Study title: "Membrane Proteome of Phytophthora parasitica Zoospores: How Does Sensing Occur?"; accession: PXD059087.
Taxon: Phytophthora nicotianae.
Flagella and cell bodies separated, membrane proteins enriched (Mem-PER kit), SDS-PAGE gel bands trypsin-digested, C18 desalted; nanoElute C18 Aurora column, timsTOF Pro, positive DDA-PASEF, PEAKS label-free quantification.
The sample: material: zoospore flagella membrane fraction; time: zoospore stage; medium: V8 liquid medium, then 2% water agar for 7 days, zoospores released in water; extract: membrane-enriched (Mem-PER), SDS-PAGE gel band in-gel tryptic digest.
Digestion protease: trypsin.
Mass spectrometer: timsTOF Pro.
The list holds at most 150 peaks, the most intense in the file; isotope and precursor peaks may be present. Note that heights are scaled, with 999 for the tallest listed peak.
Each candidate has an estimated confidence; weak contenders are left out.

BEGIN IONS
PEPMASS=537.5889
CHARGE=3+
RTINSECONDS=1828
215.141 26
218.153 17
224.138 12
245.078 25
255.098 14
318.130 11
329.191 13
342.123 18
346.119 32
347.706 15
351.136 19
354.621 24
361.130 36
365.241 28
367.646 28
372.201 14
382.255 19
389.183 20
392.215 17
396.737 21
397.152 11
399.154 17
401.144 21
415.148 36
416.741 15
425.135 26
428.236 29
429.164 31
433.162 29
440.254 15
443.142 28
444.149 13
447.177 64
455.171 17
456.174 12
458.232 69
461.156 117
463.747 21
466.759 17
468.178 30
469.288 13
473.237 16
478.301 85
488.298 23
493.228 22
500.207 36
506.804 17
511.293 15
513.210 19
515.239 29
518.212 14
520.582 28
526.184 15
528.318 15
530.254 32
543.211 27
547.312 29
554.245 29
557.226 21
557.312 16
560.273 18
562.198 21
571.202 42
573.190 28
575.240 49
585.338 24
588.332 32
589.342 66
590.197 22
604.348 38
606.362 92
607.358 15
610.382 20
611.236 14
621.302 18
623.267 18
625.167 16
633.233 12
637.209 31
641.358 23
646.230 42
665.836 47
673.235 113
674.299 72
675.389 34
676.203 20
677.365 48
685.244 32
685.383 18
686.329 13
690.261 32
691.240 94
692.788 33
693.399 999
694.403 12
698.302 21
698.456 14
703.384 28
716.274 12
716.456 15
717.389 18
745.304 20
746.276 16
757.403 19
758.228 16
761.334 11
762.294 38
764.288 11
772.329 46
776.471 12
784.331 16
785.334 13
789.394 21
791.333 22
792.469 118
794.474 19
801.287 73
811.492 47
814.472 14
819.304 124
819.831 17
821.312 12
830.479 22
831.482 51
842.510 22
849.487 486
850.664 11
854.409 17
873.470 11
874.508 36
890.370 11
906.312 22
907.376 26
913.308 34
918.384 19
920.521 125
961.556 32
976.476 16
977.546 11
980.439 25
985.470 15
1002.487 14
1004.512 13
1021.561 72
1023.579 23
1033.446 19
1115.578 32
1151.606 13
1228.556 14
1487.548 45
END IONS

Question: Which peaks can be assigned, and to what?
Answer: {"218.153": "y2+", "478.301": "y4+", "606.362": "y5+", "693.399": "y6+", "792.469": "y7+", "396.737": "y7++", "849.487": "y8+", "920.521": "y9+", "1021.561": "y10+", "511.293": "y10++", "245.078": "b2+", "461.156": "b4+", "590.197": "b5+", "691.240": "b6+", "762.294": "b7+", "819.304": "b8+", "918.384": "b9+", "589.342": "y5-NH3+", "675.389": "y6-H2O+", "831.482": "y8-H2O+", "416.741": "y8-NH3++", "443.142": "b4-H2O+", "673.235": "b6-H2O+", "801.287": "b8-H2O+", "1228.556": "b12-H2O+", "433.162": "a4+", "562.198": "a5+", "447.177": "int(SEET)", "444.149": "b4-H2O+ 13C", "694.403": "y6+ 13C"}

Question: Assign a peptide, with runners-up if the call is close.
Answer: DESEETAGVSQLFAK 99%